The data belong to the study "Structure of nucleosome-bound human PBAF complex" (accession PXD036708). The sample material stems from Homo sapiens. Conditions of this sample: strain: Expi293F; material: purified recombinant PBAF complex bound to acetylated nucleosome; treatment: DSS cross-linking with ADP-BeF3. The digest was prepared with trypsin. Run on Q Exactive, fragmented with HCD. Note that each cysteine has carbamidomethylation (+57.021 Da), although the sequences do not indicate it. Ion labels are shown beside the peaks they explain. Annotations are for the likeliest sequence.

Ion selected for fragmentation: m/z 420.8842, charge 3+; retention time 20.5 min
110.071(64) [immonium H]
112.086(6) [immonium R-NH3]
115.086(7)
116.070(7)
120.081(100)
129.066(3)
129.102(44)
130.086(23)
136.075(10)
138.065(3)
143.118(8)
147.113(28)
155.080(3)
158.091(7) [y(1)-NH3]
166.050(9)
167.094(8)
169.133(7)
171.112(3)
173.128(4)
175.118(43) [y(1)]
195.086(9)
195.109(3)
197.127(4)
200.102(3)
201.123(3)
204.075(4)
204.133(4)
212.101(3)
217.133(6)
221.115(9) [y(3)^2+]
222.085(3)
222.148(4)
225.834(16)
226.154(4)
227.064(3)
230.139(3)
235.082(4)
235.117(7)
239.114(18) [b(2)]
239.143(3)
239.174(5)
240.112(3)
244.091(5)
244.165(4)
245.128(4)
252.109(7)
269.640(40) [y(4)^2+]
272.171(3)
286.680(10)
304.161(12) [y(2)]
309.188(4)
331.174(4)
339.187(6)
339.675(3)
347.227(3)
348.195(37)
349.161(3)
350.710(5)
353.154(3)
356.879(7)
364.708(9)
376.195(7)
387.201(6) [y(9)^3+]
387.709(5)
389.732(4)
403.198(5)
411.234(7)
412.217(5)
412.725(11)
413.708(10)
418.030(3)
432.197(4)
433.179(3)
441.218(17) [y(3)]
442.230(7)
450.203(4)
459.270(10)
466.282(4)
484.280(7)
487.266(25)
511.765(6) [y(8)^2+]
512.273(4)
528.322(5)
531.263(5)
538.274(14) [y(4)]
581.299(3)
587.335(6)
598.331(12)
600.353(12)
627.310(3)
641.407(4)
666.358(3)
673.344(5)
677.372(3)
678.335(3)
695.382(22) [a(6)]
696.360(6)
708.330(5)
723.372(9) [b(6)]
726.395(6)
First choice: THKLQDPHER
How sure: highly likely
Calculated monoisotopic mass: 1259.6371 Da
Bond coverage: 6 of 9
Source protein: SWI/SNF-related matrix-associated actin-dependent regulator of chromatin subfamily D member 1 (SMARCD1, Q96GM5)
Residues: 325-334
Order not fixed by the main ion series: K3-D6